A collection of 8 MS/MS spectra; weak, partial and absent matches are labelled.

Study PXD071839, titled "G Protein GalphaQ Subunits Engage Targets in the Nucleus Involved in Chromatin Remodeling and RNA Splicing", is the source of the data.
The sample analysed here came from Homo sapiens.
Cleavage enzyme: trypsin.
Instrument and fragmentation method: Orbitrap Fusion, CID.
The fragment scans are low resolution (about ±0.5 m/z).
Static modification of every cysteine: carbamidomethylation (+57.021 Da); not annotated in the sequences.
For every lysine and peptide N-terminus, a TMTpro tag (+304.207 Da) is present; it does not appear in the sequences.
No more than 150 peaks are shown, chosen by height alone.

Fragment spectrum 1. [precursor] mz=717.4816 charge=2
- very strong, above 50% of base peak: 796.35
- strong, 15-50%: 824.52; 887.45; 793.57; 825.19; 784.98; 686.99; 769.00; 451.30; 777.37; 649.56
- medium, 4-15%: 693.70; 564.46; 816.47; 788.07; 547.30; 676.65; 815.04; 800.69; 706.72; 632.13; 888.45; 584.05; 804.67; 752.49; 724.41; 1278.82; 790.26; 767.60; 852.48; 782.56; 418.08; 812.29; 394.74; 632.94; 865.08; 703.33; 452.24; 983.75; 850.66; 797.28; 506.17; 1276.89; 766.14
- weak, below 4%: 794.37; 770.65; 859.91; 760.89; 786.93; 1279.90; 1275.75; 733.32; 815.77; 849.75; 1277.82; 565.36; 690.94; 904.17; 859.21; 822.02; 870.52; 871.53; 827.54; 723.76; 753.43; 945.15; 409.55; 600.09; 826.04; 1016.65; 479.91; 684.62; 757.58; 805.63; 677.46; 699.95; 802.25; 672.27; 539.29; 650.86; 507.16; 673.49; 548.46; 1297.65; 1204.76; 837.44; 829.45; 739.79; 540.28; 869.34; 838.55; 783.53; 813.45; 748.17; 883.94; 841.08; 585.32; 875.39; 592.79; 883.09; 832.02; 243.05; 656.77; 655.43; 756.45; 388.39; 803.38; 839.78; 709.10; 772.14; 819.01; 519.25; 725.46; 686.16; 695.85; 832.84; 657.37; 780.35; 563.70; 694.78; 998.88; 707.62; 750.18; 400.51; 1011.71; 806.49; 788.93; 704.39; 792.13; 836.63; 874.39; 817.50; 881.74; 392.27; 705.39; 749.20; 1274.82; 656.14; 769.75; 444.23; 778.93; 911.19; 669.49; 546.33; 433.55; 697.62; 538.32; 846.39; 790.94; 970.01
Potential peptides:
* LEPLILK	20%
* IEPILLK	20%
* LEPILLK	20%
* LEPLLLK	20%
These differ only by I and L, which have the same mass.
Labelled peaks (first sequence): 451.30 -> y1 | 452.24 -> y1 iso1 | 519.25 -> a2 | 547.30 -> b2 | 548.46 -> b2 iso1 | 564.46 -> y2 | 565.36 -> y2 iso1 | 757.58 -> b4 | 852.48 -> b5-H2O | 887.45 -> y5 | 888.45 -> y5 iso1 | 983.75 -> b6 | 1016.65 -> y6

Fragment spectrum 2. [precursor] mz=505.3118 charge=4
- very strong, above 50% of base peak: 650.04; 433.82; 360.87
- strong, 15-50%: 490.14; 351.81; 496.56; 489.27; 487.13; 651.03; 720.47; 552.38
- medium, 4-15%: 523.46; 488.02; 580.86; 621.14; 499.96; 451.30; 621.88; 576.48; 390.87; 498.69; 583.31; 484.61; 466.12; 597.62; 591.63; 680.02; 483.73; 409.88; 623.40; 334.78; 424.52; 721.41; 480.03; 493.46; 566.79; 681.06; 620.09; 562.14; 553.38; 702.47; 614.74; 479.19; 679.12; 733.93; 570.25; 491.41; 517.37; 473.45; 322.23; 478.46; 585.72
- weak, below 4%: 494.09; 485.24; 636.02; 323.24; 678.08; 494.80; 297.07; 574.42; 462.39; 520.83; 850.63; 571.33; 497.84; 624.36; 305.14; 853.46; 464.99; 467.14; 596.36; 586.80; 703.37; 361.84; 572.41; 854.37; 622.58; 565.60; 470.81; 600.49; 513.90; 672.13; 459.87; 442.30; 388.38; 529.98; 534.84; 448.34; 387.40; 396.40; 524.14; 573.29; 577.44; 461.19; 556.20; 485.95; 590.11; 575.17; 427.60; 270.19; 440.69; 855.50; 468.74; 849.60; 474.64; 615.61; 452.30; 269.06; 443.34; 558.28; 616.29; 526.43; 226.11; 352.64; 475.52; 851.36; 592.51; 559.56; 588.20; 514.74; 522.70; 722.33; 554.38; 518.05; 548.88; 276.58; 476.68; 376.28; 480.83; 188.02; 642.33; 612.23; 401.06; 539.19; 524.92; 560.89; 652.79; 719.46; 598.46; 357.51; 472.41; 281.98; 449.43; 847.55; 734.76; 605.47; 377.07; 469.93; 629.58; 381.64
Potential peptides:
* HQKPAGAPATK	95%
Bonds covered: 6 of 10
Labelled peaks: 360.87 -> y4++ | 433.82 -> b7+++ | 442.30 -> b1 | 451.30 -> y1 | 452.30 -> y1 iso1 | 466.12 -> b8+++ | 499.96 -> y8-H2O++ | 523.46 -> b10+++ | 552.38 -> y2 | 570.25 -> b2 | 623.40 -> y3 | 624.36 -> y3 iso1 | 650.04 -> b7++ | 720.47 -> y4 | 721.41 -> y4 iso1

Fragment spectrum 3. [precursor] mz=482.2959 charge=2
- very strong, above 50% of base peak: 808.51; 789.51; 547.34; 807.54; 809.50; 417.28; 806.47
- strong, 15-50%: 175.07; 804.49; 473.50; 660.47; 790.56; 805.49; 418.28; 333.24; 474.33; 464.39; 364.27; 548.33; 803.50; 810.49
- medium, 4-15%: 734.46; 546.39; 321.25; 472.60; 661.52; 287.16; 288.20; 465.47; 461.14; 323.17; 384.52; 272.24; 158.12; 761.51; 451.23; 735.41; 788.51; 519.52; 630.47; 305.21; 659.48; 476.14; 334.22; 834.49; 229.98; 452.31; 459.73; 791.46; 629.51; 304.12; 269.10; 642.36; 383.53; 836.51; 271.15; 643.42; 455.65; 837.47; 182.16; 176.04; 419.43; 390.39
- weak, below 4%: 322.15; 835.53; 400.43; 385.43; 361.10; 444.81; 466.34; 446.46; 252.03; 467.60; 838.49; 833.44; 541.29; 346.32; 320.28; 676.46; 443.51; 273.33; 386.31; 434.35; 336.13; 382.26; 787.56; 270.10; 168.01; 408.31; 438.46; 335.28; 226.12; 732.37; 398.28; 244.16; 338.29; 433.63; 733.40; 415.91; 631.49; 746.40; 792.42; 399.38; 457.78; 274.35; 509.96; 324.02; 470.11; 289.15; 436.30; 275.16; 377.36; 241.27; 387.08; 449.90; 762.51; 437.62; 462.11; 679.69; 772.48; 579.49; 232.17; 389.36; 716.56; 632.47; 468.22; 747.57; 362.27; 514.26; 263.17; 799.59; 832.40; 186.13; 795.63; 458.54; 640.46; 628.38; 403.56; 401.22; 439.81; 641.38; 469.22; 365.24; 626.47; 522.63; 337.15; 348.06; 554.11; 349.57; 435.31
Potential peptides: unidentified

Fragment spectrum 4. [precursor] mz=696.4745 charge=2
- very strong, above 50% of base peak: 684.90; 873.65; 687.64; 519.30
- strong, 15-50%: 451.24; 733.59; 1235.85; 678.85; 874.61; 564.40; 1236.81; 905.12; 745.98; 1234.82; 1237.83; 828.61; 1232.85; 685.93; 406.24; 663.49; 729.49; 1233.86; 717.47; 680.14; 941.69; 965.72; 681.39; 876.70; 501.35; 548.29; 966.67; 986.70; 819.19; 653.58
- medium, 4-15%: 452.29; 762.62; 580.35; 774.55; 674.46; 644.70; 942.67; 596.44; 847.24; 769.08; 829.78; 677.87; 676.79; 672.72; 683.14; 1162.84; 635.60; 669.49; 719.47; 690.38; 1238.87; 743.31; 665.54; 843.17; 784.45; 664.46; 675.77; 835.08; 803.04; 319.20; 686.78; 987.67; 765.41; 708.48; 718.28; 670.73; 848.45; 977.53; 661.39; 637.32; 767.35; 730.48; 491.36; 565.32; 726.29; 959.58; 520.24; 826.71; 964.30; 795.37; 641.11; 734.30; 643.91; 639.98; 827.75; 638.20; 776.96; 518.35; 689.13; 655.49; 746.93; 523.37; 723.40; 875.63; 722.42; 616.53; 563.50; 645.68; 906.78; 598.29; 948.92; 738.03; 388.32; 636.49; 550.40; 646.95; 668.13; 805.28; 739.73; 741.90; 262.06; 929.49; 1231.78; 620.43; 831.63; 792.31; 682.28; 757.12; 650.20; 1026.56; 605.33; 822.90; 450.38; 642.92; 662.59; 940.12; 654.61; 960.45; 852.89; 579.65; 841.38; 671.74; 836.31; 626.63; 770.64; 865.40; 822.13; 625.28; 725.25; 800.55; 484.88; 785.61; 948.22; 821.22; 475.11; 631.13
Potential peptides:
* TLPLVLK	85%
Bonds covered: 5 of 6
Labelled peaks: 406.24 -> b1 | 451.24 -> y1 | 452.29 -> y1 iso1 | 491.36 -> a2 | 501.35 -> b2-H2O | 519.30 -> b2 | 520.24 -> b2 iso1 | 564.40 -> y2 | 565.32 -> y2 iso1 | 598.29 -> b3-H2O | 663.49 -> y3 | 664.46 -> y3 iso1 | 687.64 -> precursor-H2O++ | 729.49 -> b4 | 730.48 -> b4 iso1 | 828.61 -> b5 | 829.78 -> b5 iso1 | 873.65 -> y5 | 874.61 -> y5 iso1 | 941.69 -> b6 | 942.67 -> b6 iso1 | 986.70 -> y6 | 987.67 -> y6 iso1

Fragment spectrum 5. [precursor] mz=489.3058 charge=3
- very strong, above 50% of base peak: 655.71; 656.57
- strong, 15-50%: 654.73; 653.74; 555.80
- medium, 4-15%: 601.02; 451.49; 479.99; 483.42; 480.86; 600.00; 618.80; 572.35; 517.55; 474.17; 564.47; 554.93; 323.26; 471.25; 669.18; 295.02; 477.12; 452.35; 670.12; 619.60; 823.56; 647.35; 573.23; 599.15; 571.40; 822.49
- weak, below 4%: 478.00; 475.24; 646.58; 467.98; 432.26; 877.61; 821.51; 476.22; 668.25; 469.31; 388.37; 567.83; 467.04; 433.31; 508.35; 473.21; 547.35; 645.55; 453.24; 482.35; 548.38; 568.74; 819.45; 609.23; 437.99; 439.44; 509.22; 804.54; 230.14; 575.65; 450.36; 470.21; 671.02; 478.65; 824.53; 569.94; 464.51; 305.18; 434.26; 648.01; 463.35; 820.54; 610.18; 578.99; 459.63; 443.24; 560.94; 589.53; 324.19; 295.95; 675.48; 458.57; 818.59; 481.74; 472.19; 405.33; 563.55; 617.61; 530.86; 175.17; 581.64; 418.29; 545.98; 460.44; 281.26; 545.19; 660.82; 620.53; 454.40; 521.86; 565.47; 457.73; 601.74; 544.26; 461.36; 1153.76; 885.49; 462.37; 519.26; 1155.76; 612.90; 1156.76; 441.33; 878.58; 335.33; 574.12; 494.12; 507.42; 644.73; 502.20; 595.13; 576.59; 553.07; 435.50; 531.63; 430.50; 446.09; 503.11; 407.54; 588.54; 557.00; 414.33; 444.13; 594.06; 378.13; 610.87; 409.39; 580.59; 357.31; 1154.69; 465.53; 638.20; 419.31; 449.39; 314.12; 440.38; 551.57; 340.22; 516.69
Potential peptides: unknown

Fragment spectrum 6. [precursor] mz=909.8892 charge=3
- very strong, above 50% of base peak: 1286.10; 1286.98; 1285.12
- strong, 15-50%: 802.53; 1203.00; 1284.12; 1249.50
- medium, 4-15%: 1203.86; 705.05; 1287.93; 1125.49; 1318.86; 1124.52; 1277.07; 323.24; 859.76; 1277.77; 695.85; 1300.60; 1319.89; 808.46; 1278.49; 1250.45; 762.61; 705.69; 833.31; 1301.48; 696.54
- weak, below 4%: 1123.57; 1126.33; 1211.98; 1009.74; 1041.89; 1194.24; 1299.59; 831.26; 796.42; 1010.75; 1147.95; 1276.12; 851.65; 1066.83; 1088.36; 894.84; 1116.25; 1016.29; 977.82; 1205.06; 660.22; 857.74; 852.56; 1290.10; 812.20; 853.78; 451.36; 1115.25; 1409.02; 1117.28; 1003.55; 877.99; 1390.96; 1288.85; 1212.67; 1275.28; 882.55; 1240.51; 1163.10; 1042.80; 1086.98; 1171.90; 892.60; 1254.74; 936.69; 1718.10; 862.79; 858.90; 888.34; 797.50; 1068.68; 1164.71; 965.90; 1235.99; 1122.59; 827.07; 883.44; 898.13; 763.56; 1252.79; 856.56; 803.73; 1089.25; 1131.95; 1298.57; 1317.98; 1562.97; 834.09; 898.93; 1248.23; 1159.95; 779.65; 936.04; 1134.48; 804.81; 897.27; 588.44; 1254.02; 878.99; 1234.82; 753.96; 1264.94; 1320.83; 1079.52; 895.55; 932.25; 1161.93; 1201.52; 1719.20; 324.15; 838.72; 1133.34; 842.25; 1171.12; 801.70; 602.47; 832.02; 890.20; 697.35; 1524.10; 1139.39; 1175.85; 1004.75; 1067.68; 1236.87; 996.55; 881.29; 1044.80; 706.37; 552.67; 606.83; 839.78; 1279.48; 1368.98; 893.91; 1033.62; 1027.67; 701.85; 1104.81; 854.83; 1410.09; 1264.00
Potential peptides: unknown

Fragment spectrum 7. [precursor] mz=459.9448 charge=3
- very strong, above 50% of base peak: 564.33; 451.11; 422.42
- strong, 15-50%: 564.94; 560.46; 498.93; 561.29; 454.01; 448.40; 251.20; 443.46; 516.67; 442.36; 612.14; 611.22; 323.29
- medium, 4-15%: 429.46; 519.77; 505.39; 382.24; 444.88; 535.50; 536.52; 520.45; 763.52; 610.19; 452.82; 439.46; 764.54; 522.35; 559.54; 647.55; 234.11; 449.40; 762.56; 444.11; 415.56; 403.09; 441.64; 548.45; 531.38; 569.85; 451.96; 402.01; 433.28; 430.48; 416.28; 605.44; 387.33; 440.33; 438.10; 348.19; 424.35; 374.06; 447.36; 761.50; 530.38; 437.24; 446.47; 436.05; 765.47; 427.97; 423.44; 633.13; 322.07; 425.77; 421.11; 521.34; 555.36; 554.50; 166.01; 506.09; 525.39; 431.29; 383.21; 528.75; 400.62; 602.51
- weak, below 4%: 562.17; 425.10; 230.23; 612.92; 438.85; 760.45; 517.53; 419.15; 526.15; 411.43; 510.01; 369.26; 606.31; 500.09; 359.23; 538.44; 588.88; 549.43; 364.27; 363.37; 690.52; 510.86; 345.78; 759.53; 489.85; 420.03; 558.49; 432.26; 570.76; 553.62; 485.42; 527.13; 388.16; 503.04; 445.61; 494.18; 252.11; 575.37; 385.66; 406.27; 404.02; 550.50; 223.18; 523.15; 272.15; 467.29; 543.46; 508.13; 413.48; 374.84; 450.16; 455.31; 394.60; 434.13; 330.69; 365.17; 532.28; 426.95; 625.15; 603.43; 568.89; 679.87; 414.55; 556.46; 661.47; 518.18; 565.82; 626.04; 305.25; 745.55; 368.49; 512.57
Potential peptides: no confident match

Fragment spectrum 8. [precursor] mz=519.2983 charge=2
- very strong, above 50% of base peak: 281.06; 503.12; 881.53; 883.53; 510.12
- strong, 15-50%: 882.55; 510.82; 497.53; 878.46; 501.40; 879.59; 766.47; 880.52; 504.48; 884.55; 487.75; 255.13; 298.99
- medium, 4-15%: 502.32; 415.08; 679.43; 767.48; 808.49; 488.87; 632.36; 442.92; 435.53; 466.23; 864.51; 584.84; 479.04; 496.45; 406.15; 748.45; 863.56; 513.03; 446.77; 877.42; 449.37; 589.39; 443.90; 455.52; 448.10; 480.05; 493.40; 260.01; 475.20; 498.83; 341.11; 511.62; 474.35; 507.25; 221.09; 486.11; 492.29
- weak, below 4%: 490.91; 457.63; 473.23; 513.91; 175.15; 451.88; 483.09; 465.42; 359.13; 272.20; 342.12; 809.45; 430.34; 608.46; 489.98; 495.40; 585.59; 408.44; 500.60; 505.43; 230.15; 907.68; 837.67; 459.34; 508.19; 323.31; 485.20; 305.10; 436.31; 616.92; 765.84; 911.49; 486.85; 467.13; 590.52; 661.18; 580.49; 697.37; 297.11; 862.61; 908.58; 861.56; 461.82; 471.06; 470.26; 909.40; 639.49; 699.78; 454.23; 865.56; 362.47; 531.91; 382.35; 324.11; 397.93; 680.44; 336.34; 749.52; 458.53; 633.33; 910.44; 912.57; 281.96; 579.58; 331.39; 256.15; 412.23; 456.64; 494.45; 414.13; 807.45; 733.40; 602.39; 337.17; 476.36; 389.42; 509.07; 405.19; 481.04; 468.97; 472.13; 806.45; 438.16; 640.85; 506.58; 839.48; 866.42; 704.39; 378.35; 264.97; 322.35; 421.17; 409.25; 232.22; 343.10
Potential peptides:
* TTTASPR	70%
Labelled peaks: 175.15 -> y1 | 255.13 -> y2-NH3 | 272.20 -> y2 | 359.13 -> y3 | 430.34 -> y4 | 507.25 -> b2 | 510.12 -> precursor-H2O++ | 580.49 -> a3 | 608.46 -> b3 | 632.36 -> y6 | 633.33 -> y6 iso1 | 679.43 -> b4 | 680.44 -> b4 iso1 | 748.45 -> b5-H2O | 749.52 -> b5-H2O iso1 | 766.47 -> b5 | 767.48 -> b5 iso1 | 863.56 -> b6